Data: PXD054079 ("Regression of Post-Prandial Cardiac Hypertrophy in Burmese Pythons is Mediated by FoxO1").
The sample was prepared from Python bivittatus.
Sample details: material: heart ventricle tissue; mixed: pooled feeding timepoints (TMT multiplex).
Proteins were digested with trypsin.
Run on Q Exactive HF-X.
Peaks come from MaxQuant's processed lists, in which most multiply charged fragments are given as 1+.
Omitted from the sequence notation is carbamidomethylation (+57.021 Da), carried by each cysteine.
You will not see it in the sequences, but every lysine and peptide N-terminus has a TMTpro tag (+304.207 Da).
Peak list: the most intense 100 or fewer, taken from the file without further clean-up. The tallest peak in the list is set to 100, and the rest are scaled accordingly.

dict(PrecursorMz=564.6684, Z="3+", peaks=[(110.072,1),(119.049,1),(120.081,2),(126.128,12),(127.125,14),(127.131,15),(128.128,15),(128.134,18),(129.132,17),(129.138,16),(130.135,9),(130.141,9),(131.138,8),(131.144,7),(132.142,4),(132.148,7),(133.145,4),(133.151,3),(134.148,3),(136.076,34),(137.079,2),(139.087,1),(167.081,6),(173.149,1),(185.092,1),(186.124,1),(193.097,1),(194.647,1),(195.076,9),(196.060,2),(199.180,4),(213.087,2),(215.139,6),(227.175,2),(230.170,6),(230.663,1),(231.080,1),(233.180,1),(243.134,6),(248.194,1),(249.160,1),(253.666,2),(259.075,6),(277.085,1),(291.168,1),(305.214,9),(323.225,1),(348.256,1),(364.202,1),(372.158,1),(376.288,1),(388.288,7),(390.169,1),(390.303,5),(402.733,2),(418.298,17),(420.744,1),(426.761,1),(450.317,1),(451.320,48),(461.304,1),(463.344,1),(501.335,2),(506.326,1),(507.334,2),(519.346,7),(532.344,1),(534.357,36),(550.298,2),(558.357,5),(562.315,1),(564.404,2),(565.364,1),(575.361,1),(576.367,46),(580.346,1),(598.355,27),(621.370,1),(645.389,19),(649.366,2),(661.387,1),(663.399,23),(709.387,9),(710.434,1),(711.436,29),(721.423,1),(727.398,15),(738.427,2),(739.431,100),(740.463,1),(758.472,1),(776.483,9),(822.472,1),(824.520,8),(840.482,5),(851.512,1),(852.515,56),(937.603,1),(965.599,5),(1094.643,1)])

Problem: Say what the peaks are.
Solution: y1 451.320; y2 598.355; y3 727.398; y3(2+) 364.202; y4 840.482; y4(2+) 420.744; b1 418.298; b2 519.346; b3 576.367; b4 739.431; b5 852.515; b6 965.599; b7 1094.643; y2-CH4SO 534.357; y2-H2O 580.346; y2-NH3(2+) 291.168; y3-CH4SO 663.399; y3-H2O 709.387; y4-CH4SO 776.483; y4-H2O 822.472; b2-H2O 501.335; b3-H2O 558.357; b4-H2O 721.423; a1 390.303; a4 711.436; a5 824.520; a6 937.603; internal-LL-CO 199.180; internal-LE-CO 215.139; internal-LL 227.175; internal-LE 243.134; internal-EM[Oxidation]-H2O 259.075; internal-EM[Oxidation] 277.085; internal-LEM[Oxidation]-H2O 372.158; internal-LEM[Oxidation] 390.169; imm Y 136.076; tag ion 305.214; reporter ion 126.128; reporter ion 127.125; reporter ion 127.131; reporter ion 128.128; reporter ion 128.134; reporter ion 129.132; reporter ion 129.138; reporter ion 130.135; reporter ion 130.141; reporter ion 131.138; reporter ion 131.144; reporter ion 132.142; reporter ion 132.148; reporter ion 133.145; reporter ion 133.151; reporter ion 134.148; imm Y 13C 137.079

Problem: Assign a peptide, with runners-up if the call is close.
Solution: ITGYLLEM[Oxidation]K
Reliability: 99%

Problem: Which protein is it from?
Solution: Titin (TTN, A0A9F5I8Y1), residues 27870 to 27878.

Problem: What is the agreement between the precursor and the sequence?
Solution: From the calculated m/z, 564.6681, an error of +0.5 ppm follows.

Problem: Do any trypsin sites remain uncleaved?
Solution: None.

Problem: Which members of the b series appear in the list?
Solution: b1, b2, b3, b4, b5, b6 and b7.